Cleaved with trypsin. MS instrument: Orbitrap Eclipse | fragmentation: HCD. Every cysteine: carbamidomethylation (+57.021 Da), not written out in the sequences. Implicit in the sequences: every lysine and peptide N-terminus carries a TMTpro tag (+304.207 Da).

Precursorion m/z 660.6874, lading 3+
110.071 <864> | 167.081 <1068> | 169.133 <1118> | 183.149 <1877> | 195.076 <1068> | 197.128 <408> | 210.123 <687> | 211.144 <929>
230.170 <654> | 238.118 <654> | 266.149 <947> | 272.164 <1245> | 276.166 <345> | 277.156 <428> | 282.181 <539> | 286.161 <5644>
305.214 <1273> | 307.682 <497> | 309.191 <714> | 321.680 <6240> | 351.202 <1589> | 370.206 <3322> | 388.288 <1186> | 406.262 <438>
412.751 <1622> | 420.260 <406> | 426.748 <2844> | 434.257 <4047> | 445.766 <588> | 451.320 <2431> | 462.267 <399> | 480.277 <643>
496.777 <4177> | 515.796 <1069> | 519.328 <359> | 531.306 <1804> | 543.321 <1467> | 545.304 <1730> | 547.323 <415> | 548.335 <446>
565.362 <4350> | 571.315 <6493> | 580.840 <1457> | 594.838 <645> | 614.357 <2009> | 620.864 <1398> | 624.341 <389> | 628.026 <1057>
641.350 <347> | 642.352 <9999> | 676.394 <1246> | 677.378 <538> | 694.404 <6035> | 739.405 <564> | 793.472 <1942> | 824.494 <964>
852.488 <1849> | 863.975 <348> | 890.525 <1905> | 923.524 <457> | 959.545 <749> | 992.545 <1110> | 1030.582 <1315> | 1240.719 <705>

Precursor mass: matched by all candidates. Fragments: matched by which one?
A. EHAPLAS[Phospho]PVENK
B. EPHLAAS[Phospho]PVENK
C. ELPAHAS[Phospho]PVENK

Candidate A. b and y ions with a match: 17 for A, 12 for B and 11 for C.

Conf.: very high, 99%
Fragment assignments:
451.320 → y1
565.362 → y2
694.404 → y3
793.472 → y4
890.525 → y5
445.766 → y5++
434.257 → b1
571.315 → b2
286.161 → b2++
642.352 → b3
321.680 → b3++
739.405 → b4
370.206 → b4++
852.488 → b5
426.748 → b5++
923.524 → b6
462.267 → b6++
548.335 → y2-NH3
676.394 → y3-H2O
677.378 → y3-NH3
959.545 → y6-H3PO4
480.277 → y6-H3PO4++
1030.582 → y7-H3PO4
515.796 → y7-H3PO4++
1240.719 → y9-H3PO4
620.864 → y9-H3PO4++
277.156 → b2-H2O++
624.341 → b3-H2O
992.545 → b7-H3PO4
496.777 → b7-H3PO4++
545.304 → b8-H3PO4++
594.838 → b9-H3PO4++
406.262 → a1
543.321 → a2
614.357 → a3
824.494 → a5
628.026 → parent-H3PO4+++
169.133 → internal-PV-CO
183.149 → internal-PL-CO
197.128 → internal-PV
211.144 → internal-PL
282.181 → internal-APL
110.071 → H immonium
305.214 → whole tag